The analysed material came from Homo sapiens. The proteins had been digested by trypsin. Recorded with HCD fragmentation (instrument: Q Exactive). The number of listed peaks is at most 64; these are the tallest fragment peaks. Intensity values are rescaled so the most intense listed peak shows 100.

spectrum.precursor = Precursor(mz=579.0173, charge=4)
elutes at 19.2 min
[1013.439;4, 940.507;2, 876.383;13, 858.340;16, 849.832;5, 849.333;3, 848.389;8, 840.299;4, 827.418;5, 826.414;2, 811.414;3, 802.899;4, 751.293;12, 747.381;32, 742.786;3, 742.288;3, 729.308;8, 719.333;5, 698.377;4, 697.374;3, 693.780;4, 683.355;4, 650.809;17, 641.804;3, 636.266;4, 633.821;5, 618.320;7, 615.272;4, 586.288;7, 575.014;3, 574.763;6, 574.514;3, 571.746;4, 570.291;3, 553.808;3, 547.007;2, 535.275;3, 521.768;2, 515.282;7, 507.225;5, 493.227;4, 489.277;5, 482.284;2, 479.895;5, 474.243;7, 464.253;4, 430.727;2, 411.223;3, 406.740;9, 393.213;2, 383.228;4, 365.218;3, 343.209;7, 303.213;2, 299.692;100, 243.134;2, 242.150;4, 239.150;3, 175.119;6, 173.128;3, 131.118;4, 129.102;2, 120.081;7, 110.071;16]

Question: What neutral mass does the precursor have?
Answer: From (m/z − 1.00728) × 4 we get 2312.040 Da.

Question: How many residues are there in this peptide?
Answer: Residue count: 19.

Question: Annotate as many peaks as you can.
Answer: y1 +R (175.119), y3 +PA (343.209), y5++ +VR (299.692), y7++ +VD (406.740), y8++ +D (464.253), y9++ +D (521.768), y10++ +E (586.288), y11++ +E (650.809), y12++ +H (719.333), y12+++ (479.895), b5 (615.272), b6 +N (729.308), b7 +F (876.383), b8 +H (1013.439), b8++ (507.225), b9++ +E (571.746), b10++ +E (636.266), b11++ +D (693.780), b12++ +D (751.293), b14++ +VD (858.340), y4-NH3 (482.284), y11-H2O++ (641.804), b12-H2O++ (742.288), b12-NH3++ (742.786), b14-H2O++ (849.333), b14-NH3++ (849.832), a7 (848.389), parent-H2O++++ (574.514), parent-NH3++++ (574.763), H immonium (110.071), F immonium (120.081), parent-NH3++++ isotope (575.014)

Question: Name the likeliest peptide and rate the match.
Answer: EREAENFHEEDDVDVRPAR
Probability correct: 99%
Other possibilities: nothing close

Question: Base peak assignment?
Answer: At m/z 299.692 the ion is y5++, which denotes the last 5 residues (VRPAR), charge 2+.